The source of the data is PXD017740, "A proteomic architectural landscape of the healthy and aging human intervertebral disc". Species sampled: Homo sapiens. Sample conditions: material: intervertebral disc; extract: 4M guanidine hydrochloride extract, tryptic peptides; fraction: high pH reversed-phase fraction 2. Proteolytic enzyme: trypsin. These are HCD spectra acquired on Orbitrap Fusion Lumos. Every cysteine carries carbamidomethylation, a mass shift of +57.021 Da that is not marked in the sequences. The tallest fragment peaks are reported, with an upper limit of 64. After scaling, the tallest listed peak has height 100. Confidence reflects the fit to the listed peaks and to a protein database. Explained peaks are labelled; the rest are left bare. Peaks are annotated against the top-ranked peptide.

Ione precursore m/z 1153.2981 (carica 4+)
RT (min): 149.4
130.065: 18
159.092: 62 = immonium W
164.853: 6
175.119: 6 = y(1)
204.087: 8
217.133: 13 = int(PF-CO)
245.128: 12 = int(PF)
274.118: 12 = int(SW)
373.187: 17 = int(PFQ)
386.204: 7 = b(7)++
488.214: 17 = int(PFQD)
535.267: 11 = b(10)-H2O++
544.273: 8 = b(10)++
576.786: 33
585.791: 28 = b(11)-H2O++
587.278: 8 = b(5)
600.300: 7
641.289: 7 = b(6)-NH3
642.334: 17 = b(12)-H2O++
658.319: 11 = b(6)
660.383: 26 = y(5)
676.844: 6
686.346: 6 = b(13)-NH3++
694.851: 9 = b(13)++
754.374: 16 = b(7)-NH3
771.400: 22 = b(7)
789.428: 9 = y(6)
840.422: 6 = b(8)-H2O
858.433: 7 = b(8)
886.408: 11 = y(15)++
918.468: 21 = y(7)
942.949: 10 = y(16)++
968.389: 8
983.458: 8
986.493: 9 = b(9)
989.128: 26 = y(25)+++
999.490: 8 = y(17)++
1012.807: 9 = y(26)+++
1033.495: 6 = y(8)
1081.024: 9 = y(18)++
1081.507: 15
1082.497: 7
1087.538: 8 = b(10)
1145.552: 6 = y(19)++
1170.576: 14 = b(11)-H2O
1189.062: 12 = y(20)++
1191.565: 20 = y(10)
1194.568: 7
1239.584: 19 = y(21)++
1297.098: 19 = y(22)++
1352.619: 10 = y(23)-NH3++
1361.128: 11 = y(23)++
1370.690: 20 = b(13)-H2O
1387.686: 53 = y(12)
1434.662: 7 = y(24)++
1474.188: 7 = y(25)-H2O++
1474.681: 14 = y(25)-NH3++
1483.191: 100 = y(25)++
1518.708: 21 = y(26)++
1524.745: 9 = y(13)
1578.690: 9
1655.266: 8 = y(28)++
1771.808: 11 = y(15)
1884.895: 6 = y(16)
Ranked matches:
1. (+43.01)-KTGQEALSQTTISWAPFQDTSEYIISCHPVGTDEEPLQFR (0.65)
2. K(+43.01)TGQEALSQTTISWAPFQDTSEYIISCHPVGTDEEPLQFR (0.15)
Positional isomers that this scan does not fully resolve.